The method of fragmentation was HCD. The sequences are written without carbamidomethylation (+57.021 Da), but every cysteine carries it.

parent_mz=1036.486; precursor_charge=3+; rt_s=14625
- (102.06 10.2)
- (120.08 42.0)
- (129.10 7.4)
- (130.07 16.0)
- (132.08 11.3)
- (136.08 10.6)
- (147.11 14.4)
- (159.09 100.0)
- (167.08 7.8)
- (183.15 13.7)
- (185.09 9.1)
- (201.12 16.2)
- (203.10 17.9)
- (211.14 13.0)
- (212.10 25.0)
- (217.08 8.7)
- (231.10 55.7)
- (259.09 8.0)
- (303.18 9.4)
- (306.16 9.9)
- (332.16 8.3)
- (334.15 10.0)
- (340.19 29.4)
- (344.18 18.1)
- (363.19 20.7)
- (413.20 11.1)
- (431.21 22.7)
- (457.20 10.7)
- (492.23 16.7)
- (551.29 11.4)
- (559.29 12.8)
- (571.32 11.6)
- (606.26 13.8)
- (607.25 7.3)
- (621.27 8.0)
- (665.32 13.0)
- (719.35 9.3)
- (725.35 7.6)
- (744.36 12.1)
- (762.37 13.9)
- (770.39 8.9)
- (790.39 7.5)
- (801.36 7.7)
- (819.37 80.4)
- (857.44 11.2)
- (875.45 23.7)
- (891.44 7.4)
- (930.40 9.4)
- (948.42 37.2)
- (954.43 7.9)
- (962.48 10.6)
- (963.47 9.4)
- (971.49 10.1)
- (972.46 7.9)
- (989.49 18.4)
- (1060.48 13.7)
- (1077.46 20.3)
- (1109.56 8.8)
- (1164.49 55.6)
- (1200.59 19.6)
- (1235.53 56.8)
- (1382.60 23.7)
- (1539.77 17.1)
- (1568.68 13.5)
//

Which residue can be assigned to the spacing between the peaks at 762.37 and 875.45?
The difference is 113.08, which corresponds to leucine or isoleucine (L/I), residue mass 113.08.

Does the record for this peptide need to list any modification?
Negative.

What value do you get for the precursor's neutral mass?
Applying (m/z − 1.00728) × 3 yields 3106.436 Da.

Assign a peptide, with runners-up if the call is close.
TELSPSFINPNPLEWFASEEPTEESEK
Confidence in the match: 99%

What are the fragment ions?
y1 (147.11), y3 (363.19), y4 (492.23), y5 (621.27), y7 (819.37), y8 (948.42), y9 (1077.46), y10 (1164.49), y11 (1235.53), y12 (1382.60), y13 (1568.68), y16++ (954.43), b2 (231.10), b3 (344.18), b4 (431.21), b7 (762.37), b8 (875.45), b9 (989.49), b11 (1200.59), b14 (1539.77), y1-H2O (129.10), y7-H2O (801.36), y8-H2O (930.40), b4-H2O (413.20), b7-H2O (744.36), b8-H2O (857.44), b9-H2O (971.49), b9-NH3 (972.46), a2 (203.10), int. SP-H2O (167.08), int. PL-CO (183.15), int. SP (185.09), int. LS (201.12), int. PL (211.14), int. NP (212.10), int. SE (217.08), int. EE (259.09), int. WF-CO (306.16), int. PSF (332.16), int. WF (334.15), int. PLE (340.19), int. EEPT (457.20), int. PNPLE (551.29), int. PSFIN (559.29), immonium E (102.06), immonium F (120.08), immonium W (159.09)